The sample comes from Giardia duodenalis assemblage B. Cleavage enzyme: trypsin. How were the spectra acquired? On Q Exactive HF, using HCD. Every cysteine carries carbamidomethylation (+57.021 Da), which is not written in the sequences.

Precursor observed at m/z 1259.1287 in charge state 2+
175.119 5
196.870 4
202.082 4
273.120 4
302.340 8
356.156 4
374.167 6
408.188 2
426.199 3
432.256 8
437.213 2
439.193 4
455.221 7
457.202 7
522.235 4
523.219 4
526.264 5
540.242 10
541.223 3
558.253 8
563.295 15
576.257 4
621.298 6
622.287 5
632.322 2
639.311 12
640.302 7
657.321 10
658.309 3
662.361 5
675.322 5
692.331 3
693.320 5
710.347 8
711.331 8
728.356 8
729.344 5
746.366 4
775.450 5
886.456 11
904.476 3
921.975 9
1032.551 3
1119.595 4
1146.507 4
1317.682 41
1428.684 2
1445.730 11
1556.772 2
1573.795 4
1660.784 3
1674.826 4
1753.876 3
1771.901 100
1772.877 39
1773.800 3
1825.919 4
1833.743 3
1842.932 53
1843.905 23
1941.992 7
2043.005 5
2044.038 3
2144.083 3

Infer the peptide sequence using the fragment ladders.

The precursor is at m/z 1259.1287, its charge is 2+, and its neutral mass is 2516.243 Da.

y ladder (C-terminus first), start = water + proton (19.018):
y1 175.119: +156.101 = R
y ion 432.256: +257.137 = a gap, perhaps E + K, or R + T
y ion 563.295: +131.039 = M
y ion 662.361: +99.066 = V
y ion 775.450: +113.089 = L/I
y ion 904.476: +129.026 = E
y ion 1032.551: +128.075 = Q
y ion 1119.595: +87.044 = S
y ion 1317.682: +198.087 = a gap, perhaps P + T
y ion 1445.730: +128.048 = Q
y ion 1573.795: +128.065 = Q
y ion 1674.826: +101.031 = T
y ion 1842.932: +168.106 = a gap, perhaps A + P
y ion 1941.992: +99.060 = V
y ion 2144.083: +202.091 = a gap, perhaps A + M, or T + T
What is left from the last y ion to MH+: 373.17 = an unread stretch

b ladder as read from the N-terminus, with a proton (1.007) as the base:
b2 202.082: +201.075 = a gap, perhaps N + S
b3 273.120: +71.038 = A
b4 374.167: +101.047 = T
b6 576.257: +202.090 = a gap, perhaps A + M, or T + T
b7 675.322: +99.065 = V
b8 746.366: +71.044 = A

Across the two ladders, b 746.366 to the complement of y 1674.826: 97.07 = P

The steps fix <gap 201.075>AT<gap 202.090>VAPTQQ<gap 198.087>SQELVM<gap 257.137>R, where a mass stands for residues that they leave open. Leu and Ile weigh the same, so both are written L.

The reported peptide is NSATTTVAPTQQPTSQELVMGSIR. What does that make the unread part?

- NS: calculated 201.075, observed 201.075
- TT: calculated 202.095, observed 202.090
- PT: calculated 198.100, observed 198.087
- GSI: calculated 257.138, observed 257.137
Its calculated mass is 2516.254 Da, and the precursor gives 2516.243.

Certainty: very high, 99%
Annotation: y1+ = 175.119; b2+ = 202.082; b3+ = 273.120; b4-H2O+ = 356.156; b4+ = 374.167; y4+ = 432.256; internal-PTQQ = 455.221; b5-H2O+ = 457.202; b6-H2O+ = 558.253; y5+ = 563.295; b6+ = 576.257; b7-H2O+ = 657.321; b7-NH3+ = 658.309; y6+ = 662.361; b7+ = 675.322; b8-H2O+ = 728.356; b8-NH3+ = 729.344; b8+ = 746.366; y7+ = 775.450; y16++ = 886.456; y8+ = 904.476; y17++ = 921.975; y9+ = 1032.551; y10+ = 1119.595; y12+ = 1317.682; y13+ = 1445.730; y14-NH3+ = 1556.772; y14+ = 1573.795; y15+ = 1674.826; y16-H2O+ = 1753.876; y16+ = 1771.901; y17-NH3+ = 1825.919; y17+ = 1842.932; y18+ = 1941.992; y20+ = 2144.083